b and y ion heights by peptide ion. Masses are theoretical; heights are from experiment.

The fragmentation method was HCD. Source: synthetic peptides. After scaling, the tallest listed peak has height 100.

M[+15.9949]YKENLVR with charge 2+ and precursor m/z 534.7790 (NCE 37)
630.357(100) [y5]; 758.452(84) [y6]; 501.314(38) [y4]; 175.119(37) [y1];
921.515(23) [y7]; 379.730(22) [y6^2]; 461.261(11) [y7^2]; 274.187(8) [y2];
387.271(7) [y3]; 311.106(4) [b2]; 795.371(3) [b6]; 682.286(2) [b5];
568.244(2) [b4]; 439.201(1) [b3]; 894.439(1) [b7]

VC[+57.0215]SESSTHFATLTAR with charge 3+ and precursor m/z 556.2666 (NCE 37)
779.441(100) [y7]; 632.373(79) [y6]; 916.500(43) [y8]; 704.347(36) [y13^2];
458.754(32) [y8^2]; 175.119(31) [y1]; 561.336(29) [y5]; 596.309(21) [y11^2];
260.106(18) [b2]; 1191.612(17) [y11]; 1017.548(16) [y9]; 1104.580(13) [y10];
347.204(13) [y3]; 460.288(12) [y4]; 660.831(10) [y12^2]; 784.362(10) [y14^2];
552.793(9) [y10^2]; 509.277(7) [y9^2]; 246.156(5) [y2]; 1320.654(5) [y12];
347.138(3) [b3]; 518.214(3) [b9^2]

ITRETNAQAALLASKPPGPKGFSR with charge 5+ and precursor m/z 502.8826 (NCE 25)
532.979(100) [y16^3]; 614.844(35) [y12^2]; 509.300(35) [y15^3]; 575.665(25) [y17^3];
471.761(23) [y9^2]; 393.709(20) [b7^2]; 671.385(19) [y13^2]; 579.325(19) [y11^2];
485.621(18) [y14^3]; 447.926(16) [y13^3]; 715.373(14) [b6]; 358.190(12) [b6^2];
599.344(11) [y18^3]; 786.410(9) [b7]; 457.738(9) [b8^2]; 727.928(6) [y14^2];
410.231(6) [y12^3]; 535.809(5) [y10^2]; 601.330(5) [b5]; 493.257(5) [b9^2];
500.283(4) [b4]; 763.446(4) [y15^2]; 528.775(4) [b10^2]; 215.139(4) [b2];
942.516(3) [y9]; 798.965(3) [y16^2]; 594.336(2) [y5]; 466.241(2) [y4];
585.317(2) [b11^2]; 637.358(2) [y19^3]; 301.169(2) [b5^2]; 423.235(1) [y8^2];
346.198(1) [y6^2]; 386.552(1) [y11^3]; 371.240(1) [b3]; 845.463(1) [y8];
1056.543(1) [b10]; 914.469(1) [b8]; 175.119(1) [y1]; 641.859(1) [b12^2];
314.843(1) [y9^3]; 409.219(1) [y3]; 186.124(1) [b3^2]; 250.645(1) [b4^2]

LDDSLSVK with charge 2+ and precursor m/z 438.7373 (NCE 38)
147.113(100) [y1]; 763.383(58) [y7]; 333.213(53) [y3]; 648.356(35) [y6];
246.181(30) [y2]; 533.329(30) [y5]; 229.118(18) [b2]; 446.297(8) [y4]

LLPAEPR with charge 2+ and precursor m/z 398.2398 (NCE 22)
285.156(100) [y5^2]; 569.304(42) [y5]; 227.175(10) [b2]; 472.251(4) [y4];
272.172(4) [y2]; 401.214(2) [y3]; 341.698(1) [y6^2]; 175.119(1) [y1];
682.388(1) [y6]

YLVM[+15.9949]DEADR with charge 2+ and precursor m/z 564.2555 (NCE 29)
851.356(100) [y7]; 277.155(99) [b2]; 752.288(86) [y6]; 426.182(61) [y7^2];
605.253(51) [y5]; 490.226(20) [y4]; 175.119(18) [y1]; 482.724(16) [y8^2];
376.648(14) [y6^2]; 964.440(13) [y8]; 361.183(12) [y3]; 376.223(12) [b3];
523.258(5) [b4]; 290.146(3) [y2]; 638.285(1) [b5]; 953.392(1) [b8]

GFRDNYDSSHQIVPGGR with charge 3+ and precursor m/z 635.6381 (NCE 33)
598.367(100) [y6]; 386.215(89) [y4]; 654.274(70) [b11^2]; 726.426(70) [y7];
485.283(62) [y5]; 1042.422(42) [b9]; 868.358(37) [b7]; 590.244(31) [b10^2];
175.119(23) [y1]; 432.246(21) [y8^2]; 710.816(17) [b12^2]; 1179.481(14) [b10];
955.390(13) [b8]; 760.350(12) [b13^2]; 863.485(8) [y8]; 519.278(4) [y10^2];
476.225(4) [b4]; 475.762(3) [y9^2]; 361.198(2) [b3]

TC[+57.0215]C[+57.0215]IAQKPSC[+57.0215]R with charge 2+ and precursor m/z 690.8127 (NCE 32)
846.425(100) [y7]; 519.234(95) [y4]; 1119.540(51) [y9]; 422.116(45) [b3];
262.086(43) [b2]; 647.329(43) [y5]; 775.388(41) [y6]; 959.509(40) [y8];
560.273(37) [y9^2]; 175.119(12) [y1]

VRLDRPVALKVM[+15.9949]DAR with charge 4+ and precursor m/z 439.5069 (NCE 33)
246.156(100) [y2]; 574.867(97) [b10^2]; 510.819(48) [b9^2]; 454.277(36) [b8^2];
320.698(29) [b5^2]; 361.183(28) [y3]; 508.218(25) [y4]; 416.603(22) [b11^3];
484.288(16) [b4]; 175.119(12) [y1]; 607.287(10) [y5]; 304.147(8) [y5^2];
424.737(8) [y7^2]; 368.195(7) [y6^2]; 460.255(7) [y8^2]; 503.957(7) [b13^3];
418.759(7) [b7^2]; 500.617(5) [y13^3]; 424.580(5) [y11^3]; 256.177(5) [b2];
558.316(4) [y10^2]; 372.546(2) [y10^3]; 735.382(2) [y6]; 509.789(2) [y9^2];
254.613(2) [y4^2]; 465.615(1) [b12^3]; 383.580(1) [b10^3]; 462.922(1) [y12^3];
919.503(1) [y8]; 640.389(1) [b5]; 369.261(1) [b3]; 907.547(1) [b8];
1020.631(1) [b9]; 527.636(1) [b14^3]

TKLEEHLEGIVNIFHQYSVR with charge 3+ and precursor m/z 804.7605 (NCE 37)
936.469(100) [y7]; 789.400(98) [y6]; 175.119(61) [y1]; 652.341(60) [y5];
1163.596(36) [y9]; 1262.664(31) [y10]; 230.150(30) [b2]; 519.267(29) [b9^2];
1049.553(23) [y8]; 1150.610(23) [b10]; 524.283(22) [y4]; 1561.812(21) [y13];
1037.526(19) [b9]; 1432.770(18) [y12]; 625.343(17) [b11^2]; 738.378(17) [b6];
395.204(14) [y6^2]; 472.277(14) [b4]; 343.234(14) [b3]; 682.364(14) [b12^2];
575.809(13) [b10^2]

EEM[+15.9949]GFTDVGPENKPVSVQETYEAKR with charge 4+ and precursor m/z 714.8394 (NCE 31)
966.495(100) [y17^2]; 644.666(86) [y17^3]; 896.447(85) [y7]; 703.867(71) [y12^2];
767.405(68) [y6]; 749.713(66) [y20^3]; 666.357(59) [y5]; 937.984(57) [y16^2];
1024.506(48) [y8]; 625.658(38) [y16^3]; 677.688(37) [y18^3]; 503.294(36) [y4];
1406.727(30) [y12]; 175.119(27) [y1]; 374.251(27) [y3]; 605.807(24) [y10^2];
716.031(22) [y19^3]; 512.757(22) [y8^2]; 817.743(21) [y22^3]; 384.206(19) [y6^2];
824.936(18) [y14^2]; 1210.606(18) [y10]; 1016.029(17) [y18^2]; 767.915(17) [y13^2];
259.092(17) [b2]; 448.727(13) [y7^2]; 1073.542(11) [y19^2]; 406.128(11) [b3];
562.291(11) [y9^2]; 889.458(10) [y15^2]; 1124.066(9) [y20^2]; 798.736(9) [y21^3];
1123.574(9) [y9]; 333.682(8) [y5^2]; 826.292(7) [b7]; 463.149(7) [b4];
303.214(5) [y2]; 469.581(5) [y12^3]; 593.307(4) [y15^3]

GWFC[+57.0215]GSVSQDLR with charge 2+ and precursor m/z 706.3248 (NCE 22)
584.774(100) [y10^2]; 861.442(78) [y8]; 244.108(77) [b2]; 1021.473(72) [y9];
618.321(52) [y5]; 1168.542(31) [y10]; 391.176(29) [b3]; 717.389(26) [y6];
288.203(24) [y2]; 804.421(18) [y7]; 511.240(15) [y9^2]; 551.207(15) [b4];
175.119(12) [y1]; 403.230(12) [y3]; 531.289(12) [y4]; 794.329(10) [b7];
608.229(6) [b5]; 695.261(5) [b6]; 1237.531(4) [b11]; 881.361(4) [b8];
677.814(3) [y11^2]